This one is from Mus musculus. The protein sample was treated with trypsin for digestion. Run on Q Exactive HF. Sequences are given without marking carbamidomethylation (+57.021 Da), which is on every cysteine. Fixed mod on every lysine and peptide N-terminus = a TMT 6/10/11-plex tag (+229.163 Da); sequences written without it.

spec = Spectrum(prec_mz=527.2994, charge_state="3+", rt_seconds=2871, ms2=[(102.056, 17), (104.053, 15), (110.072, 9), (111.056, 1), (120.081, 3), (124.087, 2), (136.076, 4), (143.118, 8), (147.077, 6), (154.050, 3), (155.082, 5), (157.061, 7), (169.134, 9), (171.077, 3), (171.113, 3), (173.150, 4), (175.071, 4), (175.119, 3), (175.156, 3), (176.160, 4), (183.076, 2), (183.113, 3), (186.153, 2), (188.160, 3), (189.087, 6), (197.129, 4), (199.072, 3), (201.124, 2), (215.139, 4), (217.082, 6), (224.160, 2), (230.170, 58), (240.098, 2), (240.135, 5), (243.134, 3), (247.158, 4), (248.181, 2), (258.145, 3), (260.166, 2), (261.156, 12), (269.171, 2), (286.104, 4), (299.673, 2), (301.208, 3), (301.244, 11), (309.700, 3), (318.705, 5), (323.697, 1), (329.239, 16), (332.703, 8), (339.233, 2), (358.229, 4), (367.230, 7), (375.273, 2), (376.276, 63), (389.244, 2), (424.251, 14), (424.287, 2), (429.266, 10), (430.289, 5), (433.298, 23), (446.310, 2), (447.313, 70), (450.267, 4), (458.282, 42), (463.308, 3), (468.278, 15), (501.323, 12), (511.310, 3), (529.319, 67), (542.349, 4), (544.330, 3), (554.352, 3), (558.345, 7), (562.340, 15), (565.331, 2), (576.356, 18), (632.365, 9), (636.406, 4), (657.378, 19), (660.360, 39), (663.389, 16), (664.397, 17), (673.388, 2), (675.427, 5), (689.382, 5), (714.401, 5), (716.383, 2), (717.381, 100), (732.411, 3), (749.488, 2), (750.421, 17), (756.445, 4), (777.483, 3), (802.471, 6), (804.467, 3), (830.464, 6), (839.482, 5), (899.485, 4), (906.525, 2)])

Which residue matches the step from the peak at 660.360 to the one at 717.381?
The match is glycine (G): gap 57.021, residue mass 57.021.

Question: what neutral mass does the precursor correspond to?
1578.876 Da, found by subtracting 1.00728 from the m/z and multiplying the difference by 3.

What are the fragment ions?
376.276 -> y1 | 447.313 -> y2 | 224.160 -> y2^2+ | 576.356 -> y3 | 663.389 -> y4 | 750.421 -> y5 | 329.239 -> b1 | 458.282 -> b2 | 529.319 -> b3 | 660.360 -> b4 | 717.381 -> b5 | 830.464 -> b6 | 558.345 -> y3-H2O | 732.411 -> y5-H2O | 511.310 -> b3-H2O | 899.485 -> b7-H2O | 301.244 -> a1 | 430.289 -> a2 | 501.323 -> a3 | 632.365 -> a4 | 689.382 -> a5 | 802.471 -> a6 | 143.118 -> int. GI-CO | 147.077 -> int. SS-CO | 157.061 -> int. SS-H2O | 171.113 -> int. GI | 175.071 -> int. SS | 183.113 -> int. IS-H2O | 189.087 -> int. SE-CO | 199.072 -> int. SE-H2O | 201.124 -> int. IS | 217.082 -> int. SE | 240.135 -> int. GIS-H2O | 258.145 -> int. GIS | 102.056 -> E immonium | 104.053 -> M immonium | 230.170 -> intact tag

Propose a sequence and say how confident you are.
1. VEAMGISSEAK (prob. 0.99)
Likely co-fragmented peptide: HTPVLELEGK/3 at m/z 527.65, with 433.298 -> y2 | 468.278 -> b2 | 562.340 -> y3 | 565.331 -> b3 | 664.397 -> b4 | 675.427 -> y4 | 777.483 -> b5 | 804.467 -> y5 | 906.525 -> b6